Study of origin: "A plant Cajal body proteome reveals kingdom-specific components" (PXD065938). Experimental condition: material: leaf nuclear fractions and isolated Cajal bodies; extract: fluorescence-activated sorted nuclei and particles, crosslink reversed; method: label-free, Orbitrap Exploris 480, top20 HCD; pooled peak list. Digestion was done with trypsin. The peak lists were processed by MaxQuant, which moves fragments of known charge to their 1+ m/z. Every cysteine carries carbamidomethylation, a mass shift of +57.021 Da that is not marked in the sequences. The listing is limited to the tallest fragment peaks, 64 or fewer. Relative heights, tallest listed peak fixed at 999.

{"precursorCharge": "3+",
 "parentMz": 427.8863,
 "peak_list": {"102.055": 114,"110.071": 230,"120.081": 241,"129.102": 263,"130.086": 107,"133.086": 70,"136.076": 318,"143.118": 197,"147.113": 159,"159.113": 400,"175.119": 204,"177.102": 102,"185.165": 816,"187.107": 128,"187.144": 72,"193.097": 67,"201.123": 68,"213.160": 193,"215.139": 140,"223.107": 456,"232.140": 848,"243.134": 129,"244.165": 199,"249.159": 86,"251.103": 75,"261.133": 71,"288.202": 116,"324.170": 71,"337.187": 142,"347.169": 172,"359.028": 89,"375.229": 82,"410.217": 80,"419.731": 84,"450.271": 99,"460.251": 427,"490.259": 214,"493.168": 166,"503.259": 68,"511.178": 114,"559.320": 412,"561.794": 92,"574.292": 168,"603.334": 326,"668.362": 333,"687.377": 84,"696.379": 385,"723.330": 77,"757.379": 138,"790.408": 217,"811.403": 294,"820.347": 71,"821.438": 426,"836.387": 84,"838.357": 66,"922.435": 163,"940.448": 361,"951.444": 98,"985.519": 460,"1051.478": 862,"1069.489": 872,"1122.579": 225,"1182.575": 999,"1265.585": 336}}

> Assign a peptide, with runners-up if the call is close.
* VLEEDHVIDGR - very high

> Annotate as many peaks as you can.
102.055 = imm E, 110.071 = imm H, 175.119 = y1, 185.165 = a2, 213.160 = b2, 215.139 = int LE-CO, 232.140 = y2, 243.134 = int LE, 347.169 = y3, 460.251 = y4, 511.178 = int EEDH, 559.320 = y5, 696.379 = y6, 723.330 = b6, 811.403 = y7, 922.435 = y8-H2O, 940.448 = y8, 1051.478 = y9-H2O, 1069.489 = y9, 1182.575 = y10

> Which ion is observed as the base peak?
The peak at m/z 1182.575 is assigned to y10, which represents the last 10 residues (LEEDHVIDGR), charge 1+.

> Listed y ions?
y1, y2, y3, y4, y5, y6, y7, y8, y9 and y10.

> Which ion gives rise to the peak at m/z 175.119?
That's y1 at m/z 175.119, in other words the last residue (R), charge 1+.